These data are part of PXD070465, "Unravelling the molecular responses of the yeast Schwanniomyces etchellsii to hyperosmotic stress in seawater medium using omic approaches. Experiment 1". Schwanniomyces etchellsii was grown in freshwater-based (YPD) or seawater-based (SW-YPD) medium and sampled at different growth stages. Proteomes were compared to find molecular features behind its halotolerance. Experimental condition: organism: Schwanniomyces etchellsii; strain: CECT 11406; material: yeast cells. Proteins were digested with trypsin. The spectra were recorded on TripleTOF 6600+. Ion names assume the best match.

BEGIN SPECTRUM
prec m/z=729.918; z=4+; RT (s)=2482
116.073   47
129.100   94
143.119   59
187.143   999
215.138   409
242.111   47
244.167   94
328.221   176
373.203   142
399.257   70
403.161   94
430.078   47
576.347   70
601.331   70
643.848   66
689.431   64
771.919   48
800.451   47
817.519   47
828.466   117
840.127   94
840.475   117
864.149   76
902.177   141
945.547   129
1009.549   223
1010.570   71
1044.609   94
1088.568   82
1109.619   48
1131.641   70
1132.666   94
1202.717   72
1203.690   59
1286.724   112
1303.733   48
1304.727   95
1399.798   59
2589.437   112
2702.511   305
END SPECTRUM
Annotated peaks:
244.17  y2
576.35  y5
689.43  y6
945.55  y8
1044.61  y9
1131.64  y10
1303.73  y12
1009.55  y18++
840.13  y23+++
2589.44  y24
2702.51  y25
215.14  b2
328.22  b3
399.26  b4
129.10  y1-H2O
800.45  y7-NH3
1286.72  y12-NH3
643.85  y12-NH3++
1399.80  y13-NH3
187.14  a2
373.20  int. LAST
Putative peptide: TILASTIAKPFVEEITASVQQLGFKPK, fairly high, 90%
Theoretical neutral mass: 2915.6372 Da
Matched intensity: 71%
Bonds covered: 11 of 26